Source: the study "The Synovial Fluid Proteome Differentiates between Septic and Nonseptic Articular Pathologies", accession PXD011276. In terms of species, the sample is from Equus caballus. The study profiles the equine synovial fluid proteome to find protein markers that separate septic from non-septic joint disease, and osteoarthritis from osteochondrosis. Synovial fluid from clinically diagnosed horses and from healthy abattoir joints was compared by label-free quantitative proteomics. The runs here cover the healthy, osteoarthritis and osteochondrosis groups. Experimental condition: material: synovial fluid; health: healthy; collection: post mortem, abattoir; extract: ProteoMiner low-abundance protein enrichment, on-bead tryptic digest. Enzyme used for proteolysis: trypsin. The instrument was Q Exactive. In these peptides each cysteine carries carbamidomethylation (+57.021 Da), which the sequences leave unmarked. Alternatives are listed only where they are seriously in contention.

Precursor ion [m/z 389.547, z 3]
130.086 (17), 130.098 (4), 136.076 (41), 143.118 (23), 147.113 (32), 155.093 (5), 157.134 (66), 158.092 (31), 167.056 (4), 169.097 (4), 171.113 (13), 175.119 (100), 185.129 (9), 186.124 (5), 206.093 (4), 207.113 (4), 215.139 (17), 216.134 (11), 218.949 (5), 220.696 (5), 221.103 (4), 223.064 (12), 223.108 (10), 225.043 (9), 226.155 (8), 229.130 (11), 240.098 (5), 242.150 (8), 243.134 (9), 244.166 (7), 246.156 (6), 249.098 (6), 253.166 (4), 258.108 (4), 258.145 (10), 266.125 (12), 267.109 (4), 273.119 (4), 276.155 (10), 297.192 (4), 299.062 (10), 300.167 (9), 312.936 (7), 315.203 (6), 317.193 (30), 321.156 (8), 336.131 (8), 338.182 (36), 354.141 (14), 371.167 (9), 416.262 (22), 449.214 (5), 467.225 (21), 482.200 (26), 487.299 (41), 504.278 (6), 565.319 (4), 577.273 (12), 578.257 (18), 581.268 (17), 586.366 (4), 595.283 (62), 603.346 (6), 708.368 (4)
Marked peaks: y1 +R = 175.119 | y2 +A = 246.156 | y3 +A = 317.193 | y4 +V = 416.262 | y5 +A = 487.299 | y6 +V = 586.366 | b3 +SEH = 354.141 | b4 +Q = 482.200 | b5 +V = 581.268 | y1-17 = 158.092 | y2-17 = 229.130 | y3-17 = 300.167 | b3-18 = 336.131 | int(AVA) = 242.150
Hits: {"SEHQVVAVAAR": 0.99}
Modifications: none | Monoisotopic mass: 1165.6204 Da | Intensity explained: 35% | Cleavages seen: 8 of 10 | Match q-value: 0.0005 | Order not fixed by the main ion series: S1-H3